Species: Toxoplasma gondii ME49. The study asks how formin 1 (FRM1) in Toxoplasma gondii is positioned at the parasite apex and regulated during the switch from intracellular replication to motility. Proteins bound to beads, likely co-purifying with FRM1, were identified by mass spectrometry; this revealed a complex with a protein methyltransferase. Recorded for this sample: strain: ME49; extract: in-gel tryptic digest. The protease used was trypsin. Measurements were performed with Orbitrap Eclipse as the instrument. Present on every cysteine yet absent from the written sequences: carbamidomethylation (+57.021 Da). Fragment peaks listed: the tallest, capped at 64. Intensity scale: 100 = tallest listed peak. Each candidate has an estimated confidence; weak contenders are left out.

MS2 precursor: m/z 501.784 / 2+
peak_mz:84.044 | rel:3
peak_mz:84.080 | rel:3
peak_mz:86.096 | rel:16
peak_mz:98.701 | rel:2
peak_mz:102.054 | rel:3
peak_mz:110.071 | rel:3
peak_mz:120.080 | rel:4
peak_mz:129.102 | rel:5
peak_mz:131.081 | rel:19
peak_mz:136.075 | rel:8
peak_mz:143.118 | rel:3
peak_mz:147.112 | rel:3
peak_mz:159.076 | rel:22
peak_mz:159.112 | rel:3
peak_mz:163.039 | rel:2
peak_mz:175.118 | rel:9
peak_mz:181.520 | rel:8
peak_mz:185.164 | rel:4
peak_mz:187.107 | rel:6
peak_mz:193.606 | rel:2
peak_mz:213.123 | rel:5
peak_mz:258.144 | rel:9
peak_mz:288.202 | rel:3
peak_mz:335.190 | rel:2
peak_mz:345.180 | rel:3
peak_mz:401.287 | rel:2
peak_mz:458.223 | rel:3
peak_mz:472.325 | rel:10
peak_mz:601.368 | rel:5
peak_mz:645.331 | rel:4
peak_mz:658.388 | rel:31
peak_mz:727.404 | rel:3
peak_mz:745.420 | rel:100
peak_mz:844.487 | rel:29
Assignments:
m/z 175.118: y1
m/z 288.202: y2
m/z 401.287: y3
m/z 472.325: y4
m/z 601.368: y5
m/z 658.388: y6
m/z 745.420: y7
m/z 844.487: y8
m/z 159.076: b2
m/z 258.144: b3
m/z 345.180: b4
m/z 727.404: y7-H2O
m/z 131.081: a2
m/z 159.112: int(VS-CO)
m/z 187.107: int(VS)
m/z 84.044: immonium E-H2O
m/z 86.096: immonium L/I
m/z 102.054: immonium E
Potential peptides:
* SAVSGEALLR - firm, 99%
Modifications: none
Share of listed intensity explained: 82%
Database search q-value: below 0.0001
From protein: GAF domain-containing protein (TGME49_270800, S8GIX1)
Position in protein: 689-698
Neutral mass: 1001.553 Da
Residues whose order the peaks leave open: S1-A2